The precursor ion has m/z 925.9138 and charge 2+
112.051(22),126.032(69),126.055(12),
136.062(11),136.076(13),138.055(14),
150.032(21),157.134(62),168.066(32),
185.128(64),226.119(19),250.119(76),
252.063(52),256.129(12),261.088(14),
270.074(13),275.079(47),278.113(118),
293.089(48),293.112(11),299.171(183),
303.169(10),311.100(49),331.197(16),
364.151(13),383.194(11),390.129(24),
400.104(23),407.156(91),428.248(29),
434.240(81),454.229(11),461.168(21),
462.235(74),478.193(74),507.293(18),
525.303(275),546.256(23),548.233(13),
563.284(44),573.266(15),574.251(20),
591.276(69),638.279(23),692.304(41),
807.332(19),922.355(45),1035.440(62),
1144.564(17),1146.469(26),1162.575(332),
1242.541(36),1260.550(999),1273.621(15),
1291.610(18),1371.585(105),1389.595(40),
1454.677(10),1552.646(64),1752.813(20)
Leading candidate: AINYEPQLDDS[Phospho]PPPSK
Confidence: high, 99%
Competing matches: none
Mass error: -0.3 ppm
Intensity explained: 81%
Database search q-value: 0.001
Precursor neutral mass: 1849.813 Da
Fragment assignments: 136.08 imm. Y; 157.13 a2; 185.13 b2; 226.12 int(PQ); 250.12 int(NY-CO); 278.11 int(NY); 293.11 int(YE); 299.17 b3; 331.20 y3; 407.16 int(NYE); 428.25 y4; 434.24 a4; 454.23 int(PQLD); 462.24 b4; 507.29 y5-H2O; 525.30 y5; 563.28 a5; 573.27 b5-H2O; 574.25 b5-NH3; 591.28 b5; 692.30 y6; 807.33 y7; 922.36 y8; 1035.44 y9; 1146.47 y10-NH3; 1162.58 y11-H3PO4; 1242.54 y11-H2O; 1260.55 y11; 1291.61 y12-H3PO4; 1371.59 y12-H2O; 1389.60 y12; 1454.68 y13-H3PO4; 1552.65 y13

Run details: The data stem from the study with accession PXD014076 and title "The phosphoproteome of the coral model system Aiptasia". Sample organism: Exaiptasia diaphana. Urea lysis, FASP trypsin/Lys-C digestion, high pH reversed-phase fractionation, TiO2 phosphopeptide enrichment, nanoLC on C18 with Q Exactive HF (DDA) or Orbitrap Fusion Lumos (DIA). Experimental condition: material: whole anemones; extract: TiO2 phosphopeptide enrichment after high pH fractionation. The digestion used trypsin. Fragment peaks have been charge-reduced to 1+ wherever their charge could be determined.